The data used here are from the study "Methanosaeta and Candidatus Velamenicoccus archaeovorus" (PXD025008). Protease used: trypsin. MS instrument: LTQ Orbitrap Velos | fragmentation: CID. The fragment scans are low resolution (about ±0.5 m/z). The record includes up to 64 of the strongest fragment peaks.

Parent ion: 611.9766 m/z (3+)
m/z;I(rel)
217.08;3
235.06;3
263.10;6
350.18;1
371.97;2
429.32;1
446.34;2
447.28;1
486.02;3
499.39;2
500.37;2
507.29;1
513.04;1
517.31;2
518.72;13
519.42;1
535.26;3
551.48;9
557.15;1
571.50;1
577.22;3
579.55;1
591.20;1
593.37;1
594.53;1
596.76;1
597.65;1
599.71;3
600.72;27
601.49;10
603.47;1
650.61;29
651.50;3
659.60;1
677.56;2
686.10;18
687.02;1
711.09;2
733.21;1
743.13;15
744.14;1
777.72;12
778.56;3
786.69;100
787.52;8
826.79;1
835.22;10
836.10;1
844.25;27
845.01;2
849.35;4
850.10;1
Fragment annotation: y4 (499.39), y8^2+ (486.02), y9^2+ (551.48), y10^2+ (600.72), y11^2+ (650.61), y12^2+ (686.10), y13^2+ (743.13), y14^2+ (786.69), y15^2+ (844.25), b2 (263.10), b5 (535.26), y14-H2O^2+ (777.72), y15-H2O^2+ (835.22), a2 (235.06)
First choice: FDSNAVVMIDKDLNPR
Match confidence: 99%
Mods: none | Formula: C79H128N22O26S | Error: -0.6 ppm | Explained intensity: 75% | Cleavages seen: 9 of 15 | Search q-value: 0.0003 | Neutral mass: 1832.908 Da | Order not shown by the fragments: I9-D12, L13-R16